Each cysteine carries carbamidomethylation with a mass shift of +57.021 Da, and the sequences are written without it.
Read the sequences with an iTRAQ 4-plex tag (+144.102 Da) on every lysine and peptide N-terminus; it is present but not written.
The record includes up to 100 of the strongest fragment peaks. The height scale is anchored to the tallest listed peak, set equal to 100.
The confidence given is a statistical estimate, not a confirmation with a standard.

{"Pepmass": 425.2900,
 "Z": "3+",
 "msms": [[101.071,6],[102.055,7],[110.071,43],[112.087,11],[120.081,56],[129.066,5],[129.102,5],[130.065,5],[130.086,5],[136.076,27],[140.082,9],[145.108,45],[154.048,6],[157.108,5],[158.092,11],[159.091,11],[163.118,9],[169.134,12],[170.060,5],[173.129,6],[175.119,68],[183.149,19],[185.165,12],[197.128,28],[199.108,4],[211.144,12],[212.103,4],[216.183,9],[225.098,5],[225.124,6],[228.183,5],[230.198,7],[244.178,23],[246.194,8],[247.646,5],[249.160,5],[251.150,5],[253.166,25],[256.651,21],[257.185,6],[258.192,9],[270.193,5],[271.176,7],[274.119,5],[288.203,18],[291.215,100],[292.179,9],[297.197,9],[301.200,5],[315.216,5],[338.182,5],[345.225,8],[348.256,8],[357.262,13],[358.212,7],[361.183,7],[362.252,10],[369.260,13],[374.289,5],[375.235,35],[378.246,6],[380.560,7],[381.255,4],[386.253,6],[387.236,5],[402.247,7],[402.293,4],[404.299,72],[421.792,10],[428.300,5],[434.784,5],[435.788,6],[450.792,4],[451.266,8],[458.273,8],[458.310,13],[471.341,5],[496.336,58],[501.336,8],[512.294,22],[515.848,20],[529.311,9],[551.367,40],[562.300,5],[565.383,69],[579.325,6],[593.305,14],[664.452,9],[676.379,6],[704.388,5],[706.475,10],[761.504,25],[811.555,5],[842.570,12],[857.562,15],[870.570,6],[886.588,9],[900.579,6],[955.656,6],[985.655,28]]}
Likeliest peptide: VIRPLFLK, almost certain
Chemical formula: C57[13C]6H108N14[15N]2O11 | Calculated monoisotopic mass: 1272.8525 Da | Mass error: -3.4 ppm | Intensity explained: 40% | Protein match: Receptor expression-enhancing protein 6 (Reep6, Q9JM62) | Order not shown by the fragments: none
Marked peaks:
mz,ion
112.087,imm(R-NH3)
120.081,imm(F)
145.108,intact tag
216.183,a1
244.178,b1
257.185,b3^2+
291.215,y1
297.197,b4-NH3^2+
357.262,b2
358.212,internal PLF
362.252,b5^2+
381.255,y5^2+
404.299,y2
435.788,b6^2+
450.792,y6-NH3^2+
496.336,b3-NH3
515.848,y7^2+
551.367,y3
664.452,y4
706.475,b5-NH3
761.504,y5
842.570,a6
870.570,b6
900.579,y6-NH3

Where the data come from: The sample material stems from Mus musculus. Experimental condition: material: sperm; itraq mix: Cmtm4 knockout and wild type. Protein digestion was performed with trypsin. Data were collected on Q Exactive.